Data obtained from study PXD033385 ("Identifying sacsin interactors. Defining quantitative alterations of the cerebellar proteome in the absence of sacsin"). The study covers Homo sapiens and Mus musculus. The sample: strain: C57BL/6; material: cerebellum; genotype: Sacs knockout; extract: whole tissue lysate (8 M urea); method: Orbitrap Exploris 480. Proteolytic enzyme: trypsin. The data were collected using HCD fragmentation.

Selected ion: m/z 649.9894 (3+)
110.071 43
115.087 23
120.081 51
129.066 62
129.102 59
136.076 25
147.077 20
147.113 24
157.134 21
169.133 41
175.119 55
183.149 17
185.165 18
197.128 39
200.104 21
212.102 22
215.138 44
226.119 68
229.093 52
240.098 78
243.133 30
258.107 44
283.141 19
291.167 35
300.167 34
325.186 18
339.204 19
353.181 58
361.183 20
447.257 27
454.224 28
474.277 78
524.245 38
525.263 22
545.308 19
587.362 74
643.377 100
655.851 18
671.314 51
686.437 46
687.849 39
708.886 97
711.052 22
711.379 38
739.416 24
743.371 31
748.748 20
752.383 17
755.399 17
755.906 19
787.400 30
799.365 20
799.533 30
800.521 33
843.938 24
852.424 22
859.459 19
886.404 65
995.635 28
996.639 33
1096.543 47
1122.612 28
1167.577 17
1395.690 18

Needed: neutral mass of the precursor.
1946.946 Da. Working: subtract the proton mass 1.00728 from the m/z, then multiply by 3.

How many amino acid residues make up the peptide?
Length: 18 residues.

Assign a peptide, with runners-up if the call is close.
GGNVPQLDAPISQFYADR (99%)

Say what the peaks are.
886.40 (y7) | 175.12 (y1) | 229.09 (b3) | 120.08 (imm F) | 671.31 (y5) | 1096.54 (y9) | 524.25 (y4) | 136.08 (imm Y) | 525.26 (PQLDA internal) | 852.42 (b9) | 799.37 (y6) | 361.18 (y3) | 339.20 (PQL internal) | 325.19 (VPQ internal) | 1395.69 (y12) | 1167.58 (y10)

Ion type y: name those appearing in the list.
y1, y3, y4, y5, y6, y7, y9, y10 and y12.

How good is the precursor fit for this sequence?
Since the calculated m/z is 649.9902, the error works out to -1.2 ppm.